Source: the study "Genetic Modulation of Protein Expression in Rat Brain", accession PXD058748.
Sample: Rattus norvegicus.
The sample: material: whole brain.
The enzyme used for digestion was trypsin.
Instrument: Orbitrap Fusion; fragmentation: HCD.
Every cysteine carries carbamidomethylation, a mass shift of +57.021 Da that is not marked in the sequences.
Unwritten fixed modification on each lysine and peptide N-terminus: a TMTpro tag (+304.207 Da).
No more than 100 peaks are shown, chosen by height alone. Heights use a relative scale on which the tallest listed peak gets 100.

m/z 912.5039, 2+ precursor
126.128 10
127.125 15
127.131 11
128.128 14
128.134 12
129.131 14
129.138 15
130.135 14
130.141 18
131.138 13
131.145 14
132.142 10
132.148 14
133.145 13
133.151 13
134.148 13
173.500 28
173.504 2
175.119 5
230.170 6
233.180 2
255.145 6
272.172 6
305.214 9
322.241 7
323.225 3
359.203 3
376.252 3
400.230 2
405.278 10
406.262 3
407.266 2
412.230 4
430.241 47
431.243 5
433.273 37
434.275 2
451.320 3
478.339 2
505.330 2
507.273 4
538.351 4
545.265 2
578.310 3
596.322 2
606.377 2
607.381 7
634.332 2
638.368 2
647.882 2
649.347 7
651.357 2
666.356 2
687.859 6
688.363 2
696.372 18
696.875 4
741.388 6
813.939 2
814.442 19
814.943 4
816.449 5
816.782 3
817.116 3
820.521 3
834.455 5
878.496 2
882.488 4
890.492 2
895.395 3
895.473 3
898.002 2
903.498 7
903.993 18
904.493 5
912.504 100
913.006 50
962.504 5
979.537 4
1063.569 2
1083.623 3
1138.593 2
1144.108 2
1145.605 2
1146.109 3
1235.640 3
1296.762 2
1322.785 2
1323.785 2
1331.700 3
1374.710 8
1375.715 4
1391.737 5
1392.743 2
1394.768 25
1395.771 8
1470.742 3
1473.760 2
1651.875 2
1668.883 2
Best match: QPPTAAGRPVDASPR (near certain, 99%)
Modified residues: only the fixed ones; Molecular formula: C72[13C]7H131N23[15N]2O24; Calculated monoisotopic mass: 1822.9974 Da; Intensity explained: 76%; Bonds covered: 7 of 14; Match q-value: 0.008; Organism: Rattus norvegicus; Observed mass: 1822.993 Da; Residues whose order the peaks leave open: P2-R8, P9-V10
Fragment matches:
126.128	tag reporter
127.125	tag reporter
127.131	tag reporter
128.128	tag reporter
128.134	tag reporter
129.131	tag reporter
129.138	tag reporter
130.135	tag reporter
130.141	tag reporter
131.138	tag reporter
131.145	tag reporter
132.142	tag reporter
132.148	tag reporter
133.145	tag reporter
133.151	tag reporter
134.148	tag reporter
175.119	y1
255.145	y2-NH3
272.172	y2
305.214	cleaved tag
359.203	y3
405.278	a1
412.230	y4-H2O
430.241	y4
431.243	y4 M+1
433.273	b1
434.275	b1 M+1
545.265	y5
687.859	y14-NH3++
688.363	y14-NH3++ M+1
696.372	y14++
696.875	y14++ M+1
741.388	y7
816.449	b14-H2O++
903.498	precursor-H2O++
903.993	precursor-NH3++
904.493	precursor-NH3++ M+1
912.504	precursor++
913.006	precursor++ M+1
1083.623	b8
1374.710	y14-NH3
1375.715	y14-NH3 M+1
1391.737	y14
1392.743	y14 M+1
1394.768	b11
1395.771	b11 M+1